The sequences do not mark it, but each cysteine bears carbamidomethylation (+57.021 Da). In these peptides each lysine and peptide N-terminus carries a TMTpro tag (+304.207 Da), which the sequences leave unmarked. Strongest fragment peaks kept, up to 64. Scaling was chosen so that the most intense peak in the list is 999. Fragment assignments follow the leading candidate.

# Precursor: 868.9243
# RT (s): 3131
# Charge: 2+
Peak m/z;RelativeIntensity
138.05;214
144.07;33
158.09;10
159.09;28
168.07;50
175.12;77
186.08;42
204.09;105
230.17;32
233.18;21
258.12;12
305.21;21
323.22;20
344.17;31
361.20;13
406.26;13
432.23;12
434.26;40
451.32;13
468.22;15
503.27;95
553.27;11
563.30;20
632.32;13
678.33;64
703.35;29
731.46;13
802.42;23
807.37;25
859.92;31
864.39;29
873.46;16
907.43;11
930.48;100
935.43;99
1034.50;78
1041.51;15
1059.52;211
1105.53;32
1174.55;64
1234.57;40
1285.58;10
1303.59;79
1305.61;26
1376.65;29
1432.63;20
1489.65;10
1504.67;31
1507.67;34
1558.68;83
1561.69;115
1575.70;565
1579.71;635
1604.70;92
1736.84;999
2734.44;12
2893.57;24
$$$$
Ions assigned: 158.09 y1-NH3, 159.09 immonium W, 175.12 y1, 305.21 intact tag, 344.17 y2-NH3, 361.20 y2, 406.26 a1, 432.23 y3, 434.26 b1, 503.27 y4, 563.30 b2, 632.32 y5, 678.33 b3, 703.35 y6, 802.42 y7, 807.37 b4, 859.92 parent-H2O^2, 864.39 b5, 873.46 y8, 907.43 a6, 930.48 y9, 935.43 b6, 1034.50 b7, 1041.51 y10-H2O, 1059.52 y10, 1105.53 b8, 1174.55 y11, 1234.57 b9, 1285.58 y12-H2O, 1303.59 y12, 1305.61 b10, 1376.65 b11, 1736.84 parent
Match: EEDEGAVAEAAWR
Conf.: 0.99
Also possible: n/a
Theoretical neutral mass: 1735.8338 Da | Precursor mass error: +0.2 ppm | Matched intensity: 52% | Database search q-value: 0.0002 | Measured neutral mass: 1735.834 Da | Order not shown by the fragments: none

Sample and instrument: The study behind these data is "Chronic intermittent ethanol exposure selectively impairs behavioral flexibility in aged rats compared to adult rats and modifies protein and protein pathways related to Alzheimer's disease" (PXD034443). In terms of species, the sample is from Rattus norvegicus. Sample conditions: material: hippocampus; time: aged (70 weeks old at start); tmt mix: ethanol gavage and water gavage rats; fraction: 23. Proteins were proteolysed with trypsin. These spectra were measured on Q Exactive HF.